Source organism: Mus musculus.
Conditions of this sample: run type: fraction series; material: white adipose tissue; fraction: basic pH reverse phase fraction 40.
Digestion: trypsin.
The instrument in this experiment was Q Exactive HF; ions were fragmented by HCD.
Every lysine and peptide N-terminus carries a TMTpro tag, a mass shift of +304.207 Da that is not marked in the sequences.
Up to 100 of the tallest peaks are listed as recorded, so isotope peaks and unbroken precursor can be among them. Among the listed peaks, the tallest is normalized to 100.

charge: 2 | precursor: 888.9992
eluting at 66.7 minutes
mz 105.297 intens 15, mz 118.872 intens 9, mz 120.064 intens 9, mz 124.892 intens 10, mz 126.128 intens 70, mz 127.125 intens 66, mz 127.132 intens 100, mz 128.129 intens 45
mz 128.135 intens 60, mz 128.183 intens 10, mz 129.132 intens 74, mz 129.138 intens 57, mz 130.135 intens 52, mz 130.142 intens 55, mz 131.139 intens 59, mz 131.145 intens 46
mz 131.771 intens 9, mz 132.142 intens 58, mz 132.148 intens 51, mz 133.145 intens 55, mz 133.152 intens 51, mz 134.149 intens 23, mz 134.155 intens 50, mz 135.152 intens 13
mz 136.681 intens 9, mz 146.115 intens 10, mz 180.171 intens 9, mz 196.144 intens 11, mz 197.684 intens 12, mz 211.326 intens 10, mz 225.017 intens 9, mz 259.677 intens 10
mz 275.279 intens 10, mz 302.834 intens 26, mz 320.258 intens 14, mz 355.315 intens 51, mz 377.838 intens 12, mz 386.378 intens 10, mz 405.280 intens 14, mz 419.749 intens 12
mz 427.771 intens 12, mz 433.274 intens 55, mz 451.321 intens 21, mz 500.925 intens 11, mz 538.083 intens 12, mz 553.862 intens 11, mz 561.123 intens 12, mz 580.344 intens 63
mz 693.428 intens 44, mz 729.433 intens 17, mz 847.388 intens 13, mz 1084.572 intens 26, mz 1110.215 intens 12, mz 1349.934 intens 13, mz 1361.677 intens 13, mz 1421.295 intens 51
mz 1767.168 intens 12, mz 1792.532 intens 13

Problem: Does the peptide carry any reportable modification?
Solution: No modification to report.

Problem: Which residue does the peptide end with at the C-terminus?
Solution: It is lysine (K).

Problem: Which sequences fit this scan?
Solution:
1. QFLPEEFMK, probability 0.95

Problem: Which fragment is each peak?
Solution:
ion	m/z
reporter ion	127.132
reporter ion	129.132
reporter ion	126.128
reporter ion	127.125
b2	580.344
reporter ion	128.135
reporter ion	131.139
reporter ion	132.142
reporter ion	129.138
reporter ion	130.142
reporter ion	133.145
b1	433.274
reporter ion	130.135
reporter ion	132.148
reporter ion	133.152
reporter ion	134.155
reporter ion	131.145
reporter ion	128.129
b3	693.428
y6	1084.572
reporter ion	134.149
y1	451.321
y3	729.433
a1	405.280
reporter ion	135.152